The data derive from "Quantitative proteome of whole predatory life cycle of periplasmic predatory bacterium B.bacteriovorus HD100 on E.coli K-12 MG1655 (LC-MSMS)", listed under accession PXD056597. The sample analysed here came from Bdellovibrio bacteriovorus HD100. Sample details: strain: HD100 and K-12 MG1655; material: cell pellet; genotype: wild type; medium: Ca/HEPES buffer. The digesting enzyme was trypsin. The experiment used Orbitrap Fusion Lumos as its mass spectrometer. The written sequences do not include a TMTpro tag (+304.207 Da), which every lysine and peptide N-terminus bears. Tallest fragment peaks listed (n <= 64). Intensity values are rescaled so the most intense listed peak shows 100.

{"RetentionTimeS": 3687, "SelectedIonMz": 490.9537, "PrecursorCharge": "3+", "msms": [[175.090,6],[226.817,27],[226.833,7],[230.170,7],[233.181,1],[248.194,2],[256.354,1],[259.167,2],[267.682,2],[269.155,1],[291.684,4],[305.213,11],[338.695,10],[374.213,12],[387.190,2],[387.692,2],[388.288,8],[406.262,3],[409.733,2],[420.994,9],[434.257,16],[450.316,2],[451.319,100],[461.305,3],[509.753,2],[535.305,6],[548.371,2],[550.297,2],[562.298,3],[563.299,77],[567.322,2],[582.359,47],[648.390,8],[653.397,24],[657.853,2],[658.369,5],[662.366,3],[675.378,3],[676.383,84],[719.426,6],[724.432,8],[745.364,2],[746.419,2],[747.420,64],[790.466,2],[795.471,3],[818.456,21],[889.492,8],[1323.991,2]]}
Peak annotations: 451.32 is y(1) | 582.36 is y(2) | 291.68 is y(2)++ | 653.40 is y(3) | 724.43 is y(4) | 795.47 is y(5) | 434.26 is b(1) | 563.30 is b(2) | 676.38 is b(3) | 747.42 is b(4) | 818.46 is b(5) | 889.49 is b(6) | 658.37 is b(3)-H2O | 406.26 is a(1) | 535.31 is a(2) | 648.39 is a(3) | 719.43 is a(4) | 790.47 is a(5) | 305.21 is whole tag
Proposed sequence: EELAAAMK
ID confidence: moderate, 65%
Other candidates: EEIAAAMK [very low, 35%]
Neutral mass: 1469.839 Da